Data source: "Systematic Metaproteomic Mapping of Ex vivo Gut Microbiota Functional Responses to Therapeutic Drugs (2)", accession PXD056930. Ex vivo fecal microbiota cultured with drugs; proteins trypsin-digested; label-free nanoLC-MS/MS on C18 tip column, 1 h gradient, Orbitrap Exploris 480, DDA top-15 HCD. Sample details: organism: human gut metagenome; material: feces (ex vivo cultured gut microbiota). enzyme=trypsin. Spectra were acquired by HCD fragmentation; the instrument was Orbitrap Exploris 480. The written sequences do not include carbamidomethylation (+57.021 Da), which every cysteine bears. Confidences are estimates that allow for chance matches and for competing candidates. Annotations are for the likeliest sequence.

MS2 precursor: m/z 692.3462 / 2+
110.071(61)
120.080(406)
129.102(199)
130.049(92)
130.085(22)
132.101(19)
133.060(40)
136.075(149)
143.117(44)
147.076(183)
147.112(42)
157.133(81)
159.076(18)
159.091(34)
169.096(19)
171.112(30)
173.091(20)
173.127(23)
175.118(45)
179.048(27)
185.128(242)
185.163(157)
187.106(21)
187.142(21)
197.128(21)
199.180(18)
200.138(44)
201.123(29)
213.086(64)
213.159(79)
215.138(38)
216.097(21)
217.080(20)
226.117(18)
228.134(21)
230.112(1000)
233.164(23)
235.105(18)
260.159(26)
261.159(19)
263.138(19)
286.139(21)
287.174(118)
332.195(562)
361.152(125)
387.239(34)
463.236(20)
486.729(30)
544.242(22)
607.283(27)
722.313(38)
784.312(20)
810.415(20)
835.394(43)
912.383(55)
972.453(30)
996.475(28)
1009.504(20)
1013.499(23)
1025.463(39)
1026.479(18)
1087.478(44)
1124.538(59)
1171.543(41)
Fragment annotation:
147.076 → y_1
260.159 → y_2
1171.543 → y_10
213.159 → b_2
810.415 → b_7
996.475 → b_9
1124.538 → b_10
130.049 → y_1-NH3
185.163 → a_2
110.071 → imm H
ID: VLTMDLHADQIQ (confidence 0.40)